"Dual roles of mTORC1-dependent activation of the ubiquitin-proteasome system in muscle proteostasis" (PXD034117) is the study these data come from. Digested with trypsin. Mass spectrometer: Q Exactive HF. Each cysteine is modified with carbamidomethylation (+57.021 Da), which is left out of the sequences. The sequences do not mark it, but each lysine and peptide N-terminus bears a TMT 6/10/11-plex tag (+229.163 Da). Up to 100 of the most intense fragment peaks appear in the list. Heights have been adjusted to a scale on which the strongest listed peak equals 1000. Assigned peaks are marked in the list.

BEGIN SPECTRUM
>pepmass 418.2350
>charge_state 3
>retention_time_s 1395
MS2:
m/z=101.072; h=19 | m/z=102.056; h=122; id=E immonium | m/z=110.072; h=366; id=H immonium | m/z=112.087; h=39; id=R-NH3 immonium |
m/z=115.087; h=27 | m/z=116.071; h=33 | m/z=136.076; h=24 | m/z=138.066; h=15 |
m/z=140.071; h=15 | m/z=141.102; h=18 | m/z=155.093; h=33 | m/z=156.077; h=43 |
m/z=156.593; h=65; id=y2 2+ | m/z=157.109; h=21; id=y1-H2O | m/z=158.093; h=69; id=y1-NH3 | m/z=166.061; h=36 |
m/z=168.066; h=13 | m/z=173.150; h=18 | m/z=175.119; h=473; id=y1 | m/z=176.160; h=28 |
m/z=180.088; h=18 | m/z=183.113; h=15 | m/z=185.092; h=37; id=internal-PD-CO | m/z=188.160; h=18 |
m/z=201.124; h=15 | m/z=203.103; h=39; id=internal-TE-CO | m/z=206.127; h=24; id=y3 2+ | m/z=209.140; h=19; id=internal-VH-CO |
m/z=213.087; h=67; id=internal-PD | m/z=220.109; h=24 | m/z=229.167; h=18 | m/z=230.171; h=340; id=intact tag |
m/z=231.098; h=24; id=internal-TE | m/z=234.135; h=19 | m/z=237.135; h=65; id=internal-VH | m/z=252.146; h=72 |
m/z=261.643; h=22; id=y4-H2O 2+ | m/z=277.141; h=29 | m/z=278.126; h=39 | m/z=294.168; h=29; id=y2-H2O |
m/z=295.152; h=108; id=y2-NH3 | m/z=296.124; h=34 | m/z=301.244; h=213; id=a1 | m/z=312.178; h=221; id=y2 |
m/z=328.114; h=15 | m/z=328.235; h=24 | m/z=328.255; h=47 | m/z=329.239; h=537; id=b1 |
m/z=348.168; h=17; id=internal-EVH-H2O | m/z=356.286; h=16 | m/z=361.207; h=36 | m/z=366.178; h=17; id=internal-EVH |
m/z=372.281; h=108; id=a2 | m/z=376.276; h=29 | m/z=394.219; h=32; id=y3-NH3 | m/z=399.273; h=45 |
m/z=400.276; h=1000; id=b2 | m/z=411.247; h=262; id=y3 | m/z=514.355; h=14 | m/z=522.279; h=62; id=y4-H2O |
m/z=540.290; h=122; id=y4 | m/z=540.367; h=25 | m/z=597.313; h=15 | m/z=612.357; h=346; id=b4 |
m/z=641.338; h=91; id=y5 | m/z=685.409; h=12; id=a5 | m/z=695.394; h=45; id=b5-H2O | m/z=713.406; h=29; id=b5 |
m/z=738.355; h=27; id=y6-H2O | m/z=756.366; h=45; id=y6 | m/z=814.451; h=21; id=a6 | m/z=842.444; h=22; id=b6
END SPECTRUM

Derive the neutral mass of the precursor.
1251.683 Da, from (m/z − 1.00728) × 3.

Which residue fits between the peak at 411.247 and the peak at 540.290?
gap=129.043; residue=glutamate (E); residue mass=129.043

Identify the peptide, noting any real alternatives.
VAPDTEVHR (prob. 0.99)

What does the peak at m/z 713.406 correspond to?
m/z 713.406 is identified as b5, representing the first 5 residues (VAPDT), charge 1+.

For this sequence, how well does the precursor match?
Taking 418.2331 as the calculated m/z, the error equals +4.6 ppm.

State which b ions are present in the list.
b1, b2, b4, b5 and b6.